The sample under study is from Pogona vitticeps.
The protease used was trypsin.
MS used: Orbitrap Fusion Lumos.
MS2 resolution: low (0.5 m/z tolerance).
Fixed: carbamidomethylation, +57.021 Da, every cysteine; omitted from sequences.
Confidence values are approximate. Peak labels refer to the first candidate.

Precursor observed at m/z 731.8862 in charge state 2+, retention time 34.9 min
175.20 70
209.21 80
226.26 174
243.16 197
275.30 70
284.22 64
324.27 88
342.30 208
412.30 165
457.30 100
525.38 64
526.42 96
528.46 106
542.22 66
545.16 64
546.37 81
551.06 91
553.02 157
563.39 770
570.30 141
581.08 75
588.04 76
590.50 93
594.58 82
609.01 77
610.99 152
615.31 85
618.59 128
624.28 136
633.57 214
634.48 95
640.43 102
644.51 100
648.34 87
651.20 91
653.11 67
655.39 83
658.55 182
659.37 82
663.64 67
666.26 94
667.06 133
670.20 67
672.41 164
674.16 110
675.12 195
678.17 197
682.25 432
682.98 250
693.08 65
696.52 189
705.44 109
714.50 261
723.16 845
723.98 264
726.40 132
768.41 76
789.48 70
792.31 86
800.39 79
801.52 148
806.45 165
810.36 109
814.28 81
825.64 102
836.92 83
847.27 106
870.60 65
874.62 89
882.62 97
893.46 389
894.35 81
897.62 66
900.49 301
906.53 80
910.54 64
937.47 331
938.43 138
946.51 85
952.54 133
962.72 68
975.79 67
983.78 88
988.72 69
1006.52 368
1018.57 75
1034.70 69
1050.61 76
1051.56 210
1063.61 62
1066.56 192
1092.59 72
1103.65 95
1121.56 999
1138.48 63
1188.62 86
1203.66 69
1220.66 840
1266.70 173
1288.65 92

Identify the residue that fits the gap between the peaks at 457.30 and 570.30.
Spacing 113.00 -> leucine or isoleucine (L/I), residue mass 113.08.

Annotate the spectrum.
- 175.20: y1
- 563.39: y4
- 806.45: y6
- 893.46: y7
- 1006.52: y8
- 1121.56: y9
- 1220.66: y10
- 610.99: y10^2+
- 675.12: y11^2+
- 243.16: b2
- 342.30: b3
- 457.30: b4
- 570.30: b5
- 900.49: b8
- 1288.65: b11
- 546.37: y4-NH3
- 789.48: y6-NH3
- 1203.66: y10-NH3
- 324.27: b3-H2O
- 640.43: b6-NH3
- 768.41: b7-NH3
- 723.16: precursor-H2O^2+
- 894.35: y7 isotope

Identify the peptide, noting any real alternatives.
NKVDLSQDPKYR, probability 0.99

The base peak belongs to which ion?
m/z 1121.56 is assigned as y9, that is, the last 9 residues (DLSQDPKYR), charge 1+.

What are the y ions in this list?
y1, y4, y6, y7, y8, y9, y10 and y11.

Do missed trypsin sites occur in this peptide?
Count: 2. Location: after K2 and K10.

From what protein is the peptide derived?
Myosin-binding protein C, cardiac-type (MYBPC3, A0ABM5F9V1), residues 1232 to 1243.